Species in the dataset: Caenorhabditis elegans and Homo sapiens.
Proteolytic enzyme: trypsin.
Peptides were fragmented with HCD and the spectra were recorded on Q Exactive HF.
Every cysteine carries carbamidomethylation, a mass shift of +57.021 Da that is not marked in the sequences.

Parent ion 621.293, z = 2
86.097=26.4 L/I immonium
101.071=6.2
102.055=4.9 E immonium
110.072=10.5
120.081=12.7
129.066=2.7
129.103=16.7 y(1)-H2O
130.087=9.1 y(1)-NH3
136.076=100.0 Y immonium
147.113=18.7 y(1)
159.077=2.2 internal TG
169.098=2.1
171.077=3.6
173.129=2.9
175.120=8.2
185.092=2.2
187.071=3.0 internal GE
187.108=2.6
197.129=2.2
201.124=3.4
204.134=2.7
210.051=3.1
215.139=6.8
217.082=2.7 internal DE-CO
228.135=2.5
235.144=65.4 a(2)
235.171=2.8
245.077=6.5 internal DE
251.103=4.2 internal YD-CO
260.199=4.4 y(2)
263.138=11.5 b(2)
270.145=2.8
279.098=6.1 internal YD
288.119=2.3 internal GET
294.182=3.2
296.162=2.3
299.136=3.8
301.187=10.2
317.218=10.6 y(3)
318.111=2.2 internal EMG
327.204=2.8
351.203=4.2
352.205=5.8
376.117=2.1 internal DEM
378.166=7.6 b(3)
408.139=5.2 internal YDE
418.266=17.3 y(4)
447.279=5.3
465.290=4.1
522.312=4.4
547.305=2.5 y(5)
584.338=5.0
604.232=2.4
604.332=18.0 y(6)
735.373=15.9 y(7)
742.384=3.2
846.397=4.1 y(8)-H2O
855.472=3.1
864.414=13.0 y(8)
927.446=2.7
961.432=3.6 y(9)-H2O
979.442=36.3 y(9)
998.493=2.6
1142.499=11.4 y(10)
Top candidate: VYDEMGETGLK
Posterior probability: 0.99
Molecular formula: C53H84N12O20S | Explained intensity: 75% | Cleavages seen: 10 of 10 | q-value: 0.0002 | Organism: Caenorhabditis elegans | Residues the ladder does not order: none